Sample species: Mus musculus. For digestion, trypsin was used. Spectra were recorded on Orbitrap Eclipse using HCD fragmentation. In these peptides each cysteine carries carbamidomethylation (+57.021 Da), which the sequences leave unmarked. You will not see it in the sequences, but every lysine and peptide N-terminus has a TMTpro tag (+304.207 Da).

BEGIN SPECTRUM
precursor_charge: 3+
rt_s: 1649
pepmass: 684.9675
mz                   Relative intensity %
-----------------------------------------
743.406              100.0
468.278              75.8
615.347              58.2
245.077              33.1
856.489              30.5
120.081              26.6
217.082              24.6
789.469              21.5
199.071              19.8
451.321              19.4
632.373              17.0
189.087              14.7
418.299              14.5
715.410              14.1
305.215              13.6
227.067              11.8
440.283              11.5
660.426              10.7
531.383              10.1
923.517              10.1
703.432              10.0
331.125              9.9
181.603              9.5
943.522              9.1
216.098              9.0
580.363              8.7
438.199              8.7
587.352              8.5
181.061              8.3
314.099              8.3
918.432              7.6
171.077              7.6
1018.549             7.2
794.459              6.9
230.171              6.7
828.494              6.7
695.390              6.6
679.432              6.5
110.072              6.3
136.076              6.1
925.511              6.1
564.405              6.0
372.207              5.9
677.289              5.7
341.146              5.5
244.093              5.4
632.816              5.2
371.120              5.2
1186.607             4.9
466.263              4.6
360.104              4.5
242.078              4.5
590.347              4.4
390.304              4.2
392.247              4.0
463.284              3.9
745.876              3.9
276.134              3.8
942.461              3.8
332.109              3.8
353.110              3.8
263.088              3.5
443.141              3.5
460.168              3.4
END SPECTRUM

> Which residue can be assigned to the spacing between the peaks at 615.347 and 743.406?
The interval measures 128.059 and matches glutamine (Q), residue mass 128.059.

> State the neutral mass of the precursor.
2051.881 Da, which is the difference m/z − 1.00728 multiplied by 3.

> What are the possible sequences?
#1 YFQISQDEDGSESED, 0.99

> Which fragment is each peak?
120.081 F immonium, 136.076 Y immonium, 189.087 int(SE-CO), 199.071 int(SE-H2O), 216.098 int(SQ), 217.082 int(SE), 244.093 int(QD), 245.077 y2-H2O, 263.088 y2, 276.134 int(FQ), 305.215 intact tag, 331.125 int(SQD), 332.109 y3-H2O, 360.104 int(DED), 440.283 a1, 460.168 int(SQDE), 468.278 b1, 587.352 a2, 615.347 b2, 715.410 a3, 743.406 b3, 828.494 a4, 856.489 b4, 925.511 b5-H2O, 943.522 b5, 1186.607 b7

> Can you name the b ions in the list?
b1, b2, b3, b4, b5 and b7.

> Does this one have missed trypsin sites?
No.

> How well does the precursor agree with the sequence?
Expected m/z 684.9662; deviation +1.9 ppm.